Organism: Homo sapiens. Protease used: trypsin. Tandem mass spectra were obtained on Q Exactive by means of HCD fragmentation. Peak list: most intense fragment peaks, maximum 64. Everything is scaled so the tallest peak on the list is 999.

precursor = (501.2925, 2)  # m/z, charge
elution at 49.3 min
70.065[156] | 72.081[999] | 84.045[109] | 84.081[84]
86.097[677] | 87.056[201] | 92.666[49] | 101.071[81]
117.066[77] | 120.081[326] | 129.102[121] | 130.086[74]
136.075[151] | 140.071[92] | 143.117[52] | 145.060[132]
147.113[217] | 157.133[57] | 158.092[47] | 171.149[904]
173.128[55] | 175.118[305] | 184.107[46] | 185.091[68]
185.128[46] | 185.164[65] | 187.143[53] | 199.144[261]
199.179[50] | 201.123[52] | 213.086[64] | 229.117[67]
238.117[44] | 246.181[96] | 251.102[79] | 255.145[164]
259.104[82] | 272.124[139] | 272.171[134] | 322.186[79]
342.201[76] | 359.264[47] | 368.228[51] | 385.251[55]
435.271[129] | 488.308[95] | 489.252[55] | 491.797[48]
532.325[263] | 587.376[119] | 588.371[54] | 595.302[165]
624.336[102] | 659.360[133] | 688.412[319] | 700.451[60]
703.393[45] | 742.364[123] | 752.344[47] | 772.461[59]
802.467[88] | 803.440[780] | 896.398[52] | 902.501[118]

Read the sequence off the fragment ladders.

The 2+ precursor ion, m/z 501.2925, has neutral mass 1000.570 Da.

y-ion ladder, read starting at the C-terminus, from H2O plus a proton (19.018):
y1 175.118: +156.100 = R
y2 272.171: +97.053 = P
y3 385.251: +113.080 = L/I
y4 532.325: +147.074 = F
y? 688.412: +156.087 = a gap that may be R, or G + V (this step gives no order)
y? 803.440: +115.028 = D
y? 902.501: +99.061 = V
Gap from the last y ion to MH+: 99.08 = V

The steps fix VVD[gap 156.087]FLPR, where a mass stands for residues that they leave open. Leu and Ile weigh the same, so both are written L.

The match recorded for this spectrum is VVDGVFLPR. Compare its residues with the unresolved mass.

GV accounts for the 156.087 gap (calc. 156.090).
The peptide's calculated mass is 1000.571 Da.

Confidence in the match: 0.99
Interpreted peaks: 175.118 = y1, 272.171 = y2, 385.251 = y3, 532.325 = y4, 688.412 = y6, 803.440 = y7, 902.501 = y8, 199.144 = b2, 158.092 = y1-NH3, 255.145 = y2-NH3, 368.228 = y3-NH3, 171.149 = a2, 272.124 = int VDG, 70.065 = imm P, 72.081 = imm V, 86.097 = imm L/I, 120.081 = imm F